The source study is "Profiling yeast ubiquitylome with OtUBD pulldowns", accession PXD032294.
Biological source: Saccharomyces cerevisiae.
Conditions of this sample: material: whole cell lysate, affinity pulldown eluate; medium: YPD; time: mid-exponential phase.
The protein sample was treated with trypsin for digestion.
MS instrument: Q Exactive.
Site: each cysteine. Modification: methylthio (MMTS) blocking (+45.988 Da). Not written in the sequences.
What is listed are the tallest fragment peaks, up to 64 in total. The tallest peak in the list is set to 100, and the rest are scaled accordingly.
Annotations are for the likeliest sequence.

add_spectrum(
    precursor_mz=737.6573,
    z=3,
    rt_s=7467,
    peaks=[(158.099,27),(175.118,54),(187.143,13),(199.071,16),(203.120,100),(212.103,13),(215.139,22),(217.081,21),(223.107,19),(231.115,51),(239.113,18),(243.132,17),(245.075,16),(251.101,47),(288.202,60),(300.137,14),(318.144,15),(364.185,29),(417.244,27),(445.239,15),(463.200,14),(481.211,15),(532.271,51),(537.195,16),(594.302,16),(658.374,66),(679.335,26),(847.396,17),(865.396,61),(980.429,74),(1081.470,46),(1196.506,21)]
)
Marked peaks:
- 175.118: y1
- 288.202: y2
- 417.244: y3
- 532.271: y4
- 679.335: y5
- 865.396: y7
- 980.429: y8
- 1081.470: y9
- 1196.506: y10
- 231.115: b2
- 318.144: b3
- 481.211: b4
- 594.302: b5
- 847.396: y7-H2O
- 300.137: b3-H2O
- 463.200: b4-H2O
- 203.120: a2
- 199.071: DT-H2O internal
- 215.139: EL-CO internal
- 217.081: DT internal
- 223.107: SY-CO internal
- 243.132: EL internal
- 245.075: DE internal
- 251.101: SY internal
- 364.185: SYI internal
Hits:
1) MVSYISGNYDTDEGFDELR (high)
Modified residues: none | Molecular formula: C95H139N23O36S | Monoisotopic mass: 2209.9474 Da | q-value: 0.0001 | Protein: Glucose-6-phosphate 1-dehydrogenase (ZWF1, P11412) | Position in protein: 87-105 | Residues the ladder does not order: M1-V2, S6-Y9, E13-G14